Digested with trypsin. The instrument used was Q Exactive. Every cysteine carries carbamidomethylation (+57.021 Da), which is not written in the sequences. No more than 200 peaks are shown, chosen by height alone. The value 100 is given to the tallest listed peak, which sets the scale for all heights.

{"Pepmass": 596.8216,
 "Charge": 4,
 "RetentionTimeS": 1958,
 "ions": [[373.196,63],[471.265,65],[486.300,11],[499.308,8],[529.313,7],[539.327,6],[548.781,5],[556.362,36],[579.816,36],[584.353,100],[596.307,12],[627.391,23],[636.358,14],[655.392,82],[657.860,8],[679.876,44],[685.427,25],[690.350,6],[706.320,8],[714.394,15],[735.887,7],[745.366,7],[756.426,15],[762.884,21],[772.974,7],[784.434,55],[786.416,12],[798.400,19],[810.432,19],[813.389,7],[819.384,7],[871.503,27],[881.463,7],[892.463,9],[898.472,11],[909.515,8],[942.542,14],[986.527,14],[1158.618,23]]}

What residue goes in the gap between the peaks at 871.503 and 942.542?
Peak-to-peak difference 71.039; matches alanine (A), residue mass 71.037.

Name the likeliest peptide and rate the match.
- RVSAGLAENQSLSEAWAKIPEK [confident, 99%]

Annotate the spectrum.
y_4 486.300 | y_6 685.427 | y_7 871.503 | y_8 942.542 | y_10 1158.618 | y_10++ 579.816 | y_11++ 636.358 | y_12++ 679.876 | b_5 471.265 | b_6 584.353 | b_7 655.392 | b_8 784.434 | b_9 898.472 | y_16-NH3++ 892.463 | b_9-NH3 881.463 | b_11-NH3++ 548.781 | a_6 556.362 | internal-WAKI 499.308

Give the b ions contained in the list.
b5, b6, b7, b8 and b9.